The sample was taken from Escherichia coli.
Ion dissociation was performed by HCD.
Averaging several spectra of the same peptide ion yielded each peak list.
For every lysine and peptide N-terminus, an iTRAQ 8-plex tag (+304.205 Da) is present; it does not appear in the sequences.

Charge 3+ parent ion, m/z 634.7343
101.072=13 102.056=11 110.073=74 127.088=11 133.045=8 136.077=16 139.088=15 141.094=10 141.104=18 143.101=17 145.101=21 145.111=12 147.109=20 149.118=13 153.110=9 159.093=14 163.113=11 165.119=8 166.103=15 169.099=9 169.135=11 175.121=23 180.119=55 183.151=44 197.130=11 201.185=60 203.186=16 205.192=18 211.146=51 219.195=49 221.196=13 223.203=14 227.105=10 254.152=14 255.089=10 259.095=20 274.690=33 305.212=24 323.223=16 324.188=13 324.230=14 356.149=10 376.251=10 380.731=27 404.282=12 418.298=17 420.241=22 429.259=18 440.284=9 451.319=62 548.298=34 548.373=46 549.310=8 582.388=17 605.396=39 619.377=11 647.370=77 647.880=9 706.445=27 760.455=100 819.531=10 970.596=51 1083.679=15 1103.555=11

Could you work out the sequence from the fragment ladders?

Precursor: m/z 634.7343; charge: 3+; neutral mass: 1901.181 Da.

Start at 19.018 (water plus a proton) and follow the y series from the C-terminus:
y1 451.319: +432.301 = K(+304.21)
y2 548.373: +97.054 = P
y3 605.396: +57.023 = G
y4 706.445: +101.049 = T
y5 819.531: +113.086 = L/I
The last y ion falls 1082.66 short of MH+, which corresponds to a stretch that the mass alone does not identify

Here is the b series, read from the N-terminus and starting from a proton (1.007):
b1 420.241: +419.234 = D with the terminal +304.21
b2 548.298: +128.057 = Q
b3 647.370: +99.072 = V
b4 760.455: +113.085 = L/I
b6 970.596: +210.141 = a gap, perhaps L/I + P
b7 1083.679: +113.083 = L/I

What the steps support is DQVL[210.141]LLTGPK; they leave the rest open. Read L as L or I.

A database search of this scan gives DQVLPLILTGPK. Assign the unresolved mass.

210.141 Da is PL, whose residues add up to 210.137.
Peptide mass: 1901.181 Da (calculated).

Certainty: 99%
Annotated peaks: 760.455 = b4; 647.370 = b3; 451.319 = y1; 970.596 = b6; 548.373 = y2; 605.396 = y3; 548.298 = b2; 274.690 = y2(2+); 706.445 = y4; 305.212 = intact tag; 420.241 = b1; 1083.679 = b7; 324.230 = internal-LPL; 101.072 = immonium Q; 619.377 = a3; 819.531 = y5; 549.310 = b2+i